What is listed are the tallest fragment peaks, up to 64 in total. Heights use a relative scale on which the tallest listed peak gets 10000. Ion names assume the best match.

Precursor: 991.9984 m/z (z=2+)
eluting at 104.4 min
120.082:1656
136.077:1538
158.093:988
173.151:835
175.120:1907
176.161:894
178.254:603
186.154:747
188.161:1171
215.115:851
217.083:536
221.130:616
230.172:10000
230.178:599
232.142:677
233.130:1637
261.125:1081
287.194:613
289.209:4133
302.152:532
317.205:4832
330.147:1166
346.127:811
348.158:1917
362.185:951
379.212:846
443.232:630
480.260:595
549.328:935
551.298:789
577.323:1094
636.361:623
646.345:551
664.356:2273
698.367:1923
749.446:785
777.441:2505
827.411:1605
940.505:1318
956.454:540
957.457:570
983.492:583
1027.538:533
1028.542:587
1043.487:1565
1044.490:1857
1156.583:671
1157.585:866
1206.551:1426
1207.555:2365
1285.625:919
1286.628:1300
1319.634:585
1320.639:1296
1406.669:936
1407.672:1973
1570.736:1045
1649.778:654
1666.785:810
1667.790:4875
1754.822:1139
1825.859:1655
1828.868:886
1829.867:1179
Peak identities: {"y1+ +R": 175.120, "y2+ +G": 232.142, "y3+ +F": 379.212, "y4+ +T": 480.260, "y5+ +A": 551.298, "y6+ +F": 698.367, "y7+ +E": 827.411, "y8+ +E": 956.454, "y9+ +S": 1043.487, "y10+ +Y": 1206.551, "y11+ +L": 1319.634, "y12+ +S": 1406.669, "y14+ +PY": 1666.785, "b1+ +[TMT6plex]-S": 317.205, "b3+ +PY": 577.323, "b4+ +S": 664.356, "b5+ +L": 777.441, "b6+ +Y": 940.505, "b7+ +S": 1027.538, "b8+ +E": 1156.583, "b9+ +E": 1285.625, "y1-NH3+": 158.093, "y2-NH3+": 215.115, "y3-NH3+": 362.185, "b4-H2O+": 646.345, "a1+": 289.209, "a3+": 549.328, "a4+": 636.361, "a5+": 749.446, "precursor-NH3++": 983.492, "internal SE": 217.083, "internal PY-CO": 233.130, "internal PY": 261.125, "internal PYS-H2O": 330.147, "internal SEE": 346.127, "internal PYS": 348.158, "imm. F": 120.082, "imm. Y": 136.077, "whole tag": 230.172, "y8+ M+1": 957.457, "b7+ M+1": 1028.542, "y9+ M+1": 1044.490, "b8+ M+1": 1157.585, "b9+ M+1": 1286.628}
Candidate: [TMT6plex]-SPYSLYSEEFATFGR
Match confidence: high, 99%
Alternative assignments: nothing close
Formula: C89[13C]4H132N19[15N]O28; Monoisotopic mass: 1981.9624 Da; Precursor error: +10.0 ppm; Explained intensity: 73%; Protein match: Argininosuccinate synthase (argG, B8FWX2); Organism: Desulfitobacterium hafniense

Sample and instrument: Taxonomy: Desulfitobacterium hafniense DCB-2. Recorded for this sample: strain: DCB-2; material: cells; extract: OFF-Gel peptide fraction; fraction: 02. Digest: trypsin. Spectra from Orbitrap Fusion Lumos, fragmentation method HCD.